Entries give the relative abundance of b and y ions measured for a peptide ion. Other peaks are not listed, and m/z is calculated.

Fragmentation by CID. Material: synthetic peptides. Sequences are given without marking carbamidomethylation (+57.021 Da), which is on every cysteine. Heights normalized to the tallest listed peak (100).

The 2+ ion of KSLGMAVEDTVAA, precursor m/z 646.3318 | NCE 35
260.160 2 y3+
329.218 2 b3+
361.208 1 y4+
386.240 2 b4+
476.235 4 y5+
516.755 16 b10++
517.280 22 b5+
566.289 51 b11++
588.317 17 b6+
601.808 100 b12++
605.278 16 y6+
687.386 24 b7+
704.346 4 y7+
775.383 6 y8+
816.428 7 b8+
931.455 3 b9+
963.445 2 y10+
1032.503 11 b10+
1076.529 1 y11+
1131.571 61 b11+
1163.561 7 y12+

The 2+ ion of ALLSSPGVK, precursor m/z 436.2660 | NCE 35
185.128 34 b2+
200.631 1 y4++
246.181 1 y2+
298.213 20 b3+
303.203 2 y3+
344.205 17 y7++
385.245 9 b4+
400.255 10 y4+
400.747 2 y8++
472.277 2 b5+
487.287 15 y5+
574.320 49 y6+
626.351 5 b7+
687.404 100 y7+
725.419 2 b8+

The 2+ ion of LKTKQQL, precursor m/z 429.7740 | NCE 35
242.186 33 b2+
260.160 3 y2+
300.197 2 b5++
343.234 4 b3+
364.227 22 b6++
373.232 42 y6++
388.219 4 y3+
471.329 5 b4+
516.314 8 y4+
599.388 13 b5+
617.362 100 y5+
727.446 3 b6+
745.457 4 y6+

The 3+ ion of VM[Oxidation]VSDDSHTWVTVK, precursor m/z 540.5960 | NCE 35
247.111 9 b2+
346.180 3 b3+
347.229 2 y3+
435.745 2 y7++
444.182 2 b8++
479.261 26 y8++
494.706 2 b9++
594.288 4 y10++
632.377 2 y5+
637.804 18 y11++
663.265 7 b6+
687.338 100 y12++
733.424 5 y6+
760.856 18 y13++

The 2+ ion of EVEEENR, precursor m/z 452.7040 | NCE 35
175.119 15 y1+
229.118 15 b2+
274.127 1 y4++
289.162 65 y2+
338.648 59 y5++
358.161 4 b3+
388.183 11 y6++
418.204 100 y3+
487.203 2 b4+
547.247 96 y4+
616.246 4 b5+
676.290 45 y5+
730.289 2 b6+

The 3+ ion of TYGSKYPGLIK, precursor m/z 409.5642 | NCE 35
264.181 2 y5++
265.118 9 b2+
345.713 2 y6++
481.787 100 y9++
527.355 3 y5+
563.319 8 y10++
690.419 1 y6+

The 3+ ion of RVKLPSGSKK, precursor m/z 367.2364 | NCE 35
147.113 11 y1+
249.182 14 b4++
297.708 11 b5++
302.177 36 y6++
341.224 14 b6++
358.719 23 y7++
362.240 5 y3+
384.272 16 b3+
413.251 5 b8++
419.261 7 y4+
422.766 9 y8++
477.298 100 b9++
497.356 25 b4+
506.293 9 y5+
603.346 9 y6+

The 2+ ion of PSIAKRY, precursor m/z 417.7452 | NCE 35
185.092 34 b2+
269.161 2 y4++
298.176 17 b3+
325.703 25 y5++
327.208 33 b6++
338.182 16 y2+
369.213 99 b4+
466.277 34 y3+
497.308 4 b5+
537.314 100 y4+
650.398 74 y5+
653.409 1 b6+
737.430 42 y6+

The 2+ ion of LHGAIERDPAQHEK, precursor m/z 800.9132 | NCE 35
251.150 3 b2+
308.172 1 b3+
379.209 2 b4+
413.214 5 y3+
492.293 4 b5+
541.273 2 y4+
612.310 2 y5+
621.336 4 b6+
663.339 8 b12++
675.842 12 y12++
709.363 76 y6+
727.860 33 b13++
744.371 9 y13++
777.437 7 b7+
824.390 2 y7+
892.464 100 b8+
980.491 6 y8+
1060.553 4 b10+
1109.533 5 y9+
1188.612 18 b11+
1222.617 3 y10+
1325.671 3 b12+
1350.676 4 y12+

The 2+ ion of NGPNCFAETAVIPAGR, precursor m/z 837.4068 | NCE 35
303.178 2 y3+
383.167 6 b4+
400.230 100 y4+
513.314 41 y5+
543.198 4 b5+
566.311 3 y11++
612.383 11 y6+
646.327 1 y12++
683.420 11 y7+
690.266 6 b6+
703.348 1 y13++
751.875 20 y14++
761.304 2 b7+
780.385 8 y15++
784.468 16 y8+
890.346 1 b8+
913.510 10 y9+
984.547 16 y10+
991.394 3 b9+
1062.431 5 b10+
1131.616 9 y11+
1161.499 23 b11+
1274.583 66 b12+
1291.646 3 y12+
1442.673 1 b14+
1499.695 2 b15+

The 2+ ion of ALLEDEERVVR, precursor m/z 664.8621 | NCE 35
274.187 16 y2+
298.213 12 b3+
329.703 37 y5++
373.256 52 y3+
394.225 100 y6++
427.255 5 b4+
451.738 47 y7++
478.738 7 b8++
516.259 23 y8++
528.272 2 b9++
529.357 49 y4+
542.282 10 b5+
572.801 41 y9++
577.806 11 b10++
629.344 25 y10++
658.399 20 y5+
671.325 3 b6+
787.442 10 y6+
800.367 6 b7+
902.469 9 y7+
956.468 17 b8+
1031.512 3 y8+
1055.537 19 b9+
1144.596 11 y9+
1154.605 61 b10+

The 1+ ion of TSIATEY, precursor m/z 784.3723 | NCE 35
302.171 4 b3+
311.124 2 y2+
373.208 6 b4+
412.171 12 y3+
474.256 23 b5+
483.209 11 y4+
596.293 16 y5+
603.298 100 b6+